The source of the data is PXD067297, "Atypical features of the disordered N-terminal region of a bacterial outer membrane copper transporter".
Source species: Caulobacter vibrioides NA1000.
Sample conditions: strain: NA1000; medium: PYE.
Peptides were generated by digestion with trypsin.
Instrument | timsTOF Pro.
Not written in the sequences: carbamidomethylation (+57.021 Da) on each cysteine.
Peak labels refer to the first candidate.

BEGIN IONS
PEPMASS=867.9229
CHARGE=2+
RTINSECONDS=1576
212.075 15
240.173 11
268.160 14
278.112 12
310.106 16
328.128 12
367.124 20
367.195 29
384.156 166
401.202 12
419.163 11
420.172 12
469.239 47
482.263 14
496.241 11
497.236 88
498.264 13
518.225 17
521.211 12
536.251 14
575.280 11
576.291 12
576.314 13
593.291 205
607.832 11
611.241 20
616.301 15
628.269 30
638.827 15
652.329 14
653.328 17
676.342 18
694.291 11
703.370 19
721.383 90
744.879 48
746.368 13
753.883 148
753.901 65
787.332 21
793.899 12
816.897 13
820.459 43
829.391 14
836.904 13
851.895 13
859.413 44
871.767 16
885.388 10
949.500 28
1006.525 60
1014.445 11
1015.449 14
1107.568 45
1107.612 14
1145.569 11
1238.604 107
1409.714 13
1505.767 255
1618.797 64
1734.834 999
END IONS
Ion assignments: 310.106 -> b3-NH3, 367.124 -> b4-NH3, 367.195 -> y3, 384.156 -> b4, 419.163 -> MTGE internal, 469.239 -> a5, 496.241 -> y4, 497.236 -> b5, 575.280 -> y5-H2O, 593.291 -> y5, 611.241 -> b6-NH3, 628.269 -> b6, 676.342 -> y12 2+, 703.370 -> y6-H2O, 721.383 -> y6, 744.879 -> y14-NH3 2+, 820.459 -> y7, 859.413 -> precursor-NH3 2+, 949.500 -> y8, 1006.525 -> y9, 1014.445 -> b10, 1015.449 -> b10 isotope, 1107.568 -> y10, 1238.604 -> y11, 1505.767 -> y14, 1734.834 -> precursor
Top hit: DNPGIMTGEVKPEYGK
Match probability: 99%
Lower-ranked matches: none found
Molecular formula: C75H119N19O26S | Mass error: +1.0 ppm | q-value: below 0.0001 | Source protein: K(+)-insensitive pyrophosphate-energized proton pump (hppA, Q9A8J0) | Protein positions: 559-574 | Residues whose order the peaks leave open: D1-N2, P3-G4, Y14-K16